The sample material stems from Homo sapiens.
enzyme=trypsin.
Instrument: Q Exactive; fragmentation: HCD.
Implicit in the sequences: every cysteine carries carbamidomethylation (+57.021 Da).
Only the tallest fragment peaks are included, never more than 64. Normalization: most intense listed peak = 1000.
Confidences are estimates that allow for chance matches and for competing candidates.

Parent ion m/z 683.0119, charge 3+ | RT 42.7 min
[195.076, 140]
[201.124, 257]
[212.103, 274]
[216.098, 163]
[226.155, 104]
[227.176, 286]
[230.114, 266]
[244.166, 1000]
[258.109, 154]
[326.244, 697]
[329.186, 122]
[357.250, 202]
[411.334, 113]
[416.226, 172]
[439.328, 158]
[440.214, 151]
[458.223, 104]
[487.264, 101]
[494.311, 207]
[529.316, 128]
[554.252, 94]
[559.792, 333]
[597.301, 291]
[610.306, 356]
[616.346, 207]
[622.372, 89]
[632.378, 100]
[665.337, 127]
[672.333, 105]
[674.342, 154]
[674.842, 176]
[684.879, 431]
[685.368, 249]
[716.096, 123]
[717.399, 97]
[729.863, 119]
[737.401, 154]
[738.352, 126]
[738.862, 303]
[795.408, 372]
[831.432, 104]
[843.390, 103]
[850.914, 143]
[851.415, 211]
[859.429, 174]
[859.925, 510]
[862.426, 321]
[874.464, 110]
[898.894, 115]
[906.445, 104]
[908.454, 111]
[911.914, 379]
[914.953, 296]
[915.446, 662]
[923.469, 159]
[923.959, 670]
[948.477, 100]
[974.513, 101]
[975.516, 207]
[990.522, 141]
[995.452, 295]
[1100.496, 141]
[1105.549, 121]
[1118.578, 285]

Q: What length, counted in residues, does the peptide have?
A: It contains 17 residues.

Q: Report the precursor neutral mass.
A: 2046.014 Da, from (m/z − 1.00728) × 3.

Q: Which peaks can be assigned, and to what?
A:
201.124,b2
329.186,b3
440.214,b4-H2O
458.223,b4
632.378,y5
665.337,y11-H2O(2+)
674.342,y11(2+)
674.842,y11(2+) isotope
729.863,y12-H2O(2+)
738.862,y12(2+)
795.408,y13(2+)
850.914,y14-H2O(2+)
851.415,y14-NH3(2+)
859.925,y14(2+)
862.426,y7
914.953,y15-H2O(2+)
915.446,y15-NH3(2+)
923.959,y15(2+)
990.522,y8
1105.549,y9

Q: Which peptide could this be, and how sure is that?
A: SIQEIQ(+0.98)ELDKDDESLRK
Certainty: 95%

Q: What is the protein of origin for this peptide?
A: Rho GDP-dissociation inhibitor 1 (ARHGDIA, P52565), residues 34 to 50.